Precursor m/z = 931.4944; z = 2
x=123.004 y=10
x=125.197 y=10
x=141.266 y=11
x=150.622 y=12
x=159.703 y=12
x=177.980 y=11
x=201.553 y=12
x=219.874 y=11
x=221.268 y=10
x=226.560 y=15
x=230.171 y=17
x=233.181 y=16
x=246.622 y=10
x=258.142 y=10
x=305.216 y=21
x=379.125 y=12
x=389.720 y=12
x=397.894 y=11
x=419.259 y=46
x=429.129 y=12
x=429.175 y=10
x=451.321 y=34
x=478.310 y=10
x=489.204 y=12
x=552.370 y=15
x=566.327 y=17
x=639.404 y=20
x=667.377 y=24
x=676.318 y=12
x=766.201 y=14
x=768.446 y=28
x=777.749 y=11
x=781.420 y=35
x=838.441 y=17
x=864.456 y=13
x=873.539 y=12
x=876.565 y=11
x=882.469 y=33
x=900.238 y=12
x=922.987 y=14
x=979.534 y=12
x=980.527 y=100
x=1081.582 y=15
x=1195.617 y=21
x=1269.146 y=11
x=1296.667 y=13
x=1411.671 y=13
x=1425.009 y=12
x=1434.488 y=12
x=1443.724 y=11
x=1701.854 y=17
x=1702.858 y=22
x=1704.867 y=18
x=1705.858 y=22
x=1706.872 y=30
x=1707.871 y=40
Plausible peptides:
  [+304.2071]-NFTNTPDESTK[+304.2071]: very strong
Calculated monoisotopic mass: 1860.9715 Da
Precursor error: +1.5 ppm
Bond coverage: 9 of 10
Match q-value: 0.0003
Protein match: Protein IMPACT (Impact, O55091)
Precursor neutral mass: 1860.974 Da
What each peak is:
* 305.216 = cleaved tag
* 419.259 = b1+
* 451.321 = y1+
* 552.370 = y2+
* 566.327 = b2+
* 639.404 = y3+
* 667.377 = b3+
* 768.446 = y4+
* 781.420 = b4+
* 864.456 = b5-H2O+
* 882.469 = b5+
* 922.987 = p-NH3++
* 980.527 = y6+
* 1081.582 = y7+
* 1195.617 = y8+
* 1296.667 = y9+
* 1411.671 = b10+
* 1443.724 = y10+

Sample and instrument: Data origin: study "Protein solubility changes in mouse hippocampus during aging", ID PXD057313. organism=Mus musculus. Cleaved with trypsin. The spectra come from Orbitrap Exploris 480, and fragmentation was by HCD.